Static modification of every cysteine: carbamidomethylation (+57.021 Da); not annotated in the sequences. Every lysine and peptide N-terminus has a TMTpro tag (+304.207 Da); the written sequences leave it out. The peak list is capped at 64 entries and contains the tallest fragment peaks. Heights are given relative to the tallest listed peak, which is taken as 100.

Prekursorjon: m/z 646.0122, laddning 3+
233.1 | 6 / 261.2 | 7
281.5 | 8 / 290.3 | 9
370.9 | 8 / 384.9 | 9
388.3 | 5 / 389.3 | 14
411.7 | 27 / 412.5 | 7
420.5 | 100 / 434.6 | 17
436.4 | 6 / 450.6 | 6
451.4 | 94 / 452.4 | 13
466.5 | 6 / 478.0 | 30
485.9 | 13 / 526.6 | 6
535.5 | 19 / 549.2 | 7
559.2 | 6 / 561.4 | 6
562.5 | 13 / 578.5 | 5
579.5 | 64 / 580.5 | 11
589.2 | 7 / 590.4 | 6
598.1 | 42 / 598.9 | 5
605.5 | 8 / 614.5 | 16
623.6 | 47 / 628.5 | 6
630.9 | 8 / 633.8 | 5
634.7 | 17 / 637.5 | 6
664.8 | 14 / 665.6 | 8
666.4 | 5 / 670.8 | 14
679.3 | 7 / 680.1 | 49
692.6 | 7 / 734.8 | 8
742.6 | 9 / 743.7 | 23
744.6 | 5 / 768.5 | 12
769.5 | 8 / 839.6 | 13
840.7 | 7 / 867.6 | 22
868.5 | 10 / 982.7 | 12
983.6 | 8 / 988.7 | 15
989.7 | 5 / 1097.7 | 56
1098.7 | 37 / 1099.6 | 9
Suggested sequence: NWYVDDPYQK
P(correct): 0.99
Modified residues: only the fixed ones
Monoisotopic mass: 1935.0024 Da
Matched intensity: 59%
Cleavages seen: 8 of 9
Source protein: Large ribosomal subunit protein bL35m (MRPL35, Q9NZE8)
Location: 170-179
Precursor neutral mass: 1935.015 Da
Stretches of unproven order: N1-W2
Identified fragments:
* 290.3 = y2++
* 384.9 = b3++
* 420.5 = y4++
* 451.4 = y1
* 452.4 = y1 13C
* 478.0 = y5++
* 535.5 = y6++
* 562.5 = y2-NH3
* 579.5 = y2
* 580.5 = y2 13C
* 598.1 = b7++
* 605.5 = b2
* 742.6 = y3
* 743.7 = b9++
* 768.5 = b3
* 839.6 = y4
* 840.7 = y4 13C
* 867.6 = b4
* 868.5 = b4 13C
* 982.7 = b5
* 983.6 = b5 13C
* 1097.7 = b6
* 1098.7 = b6 13C

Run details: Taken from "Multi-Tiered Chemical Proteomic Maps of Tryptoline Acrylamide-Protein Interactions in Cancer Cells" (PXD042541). In terms of species, the sample is from Homo sapiens. Enzyme used for proteolysis: trypsin. Fragmentation technique: CID. Expect fragment mass errors of up to 0.5 m/z.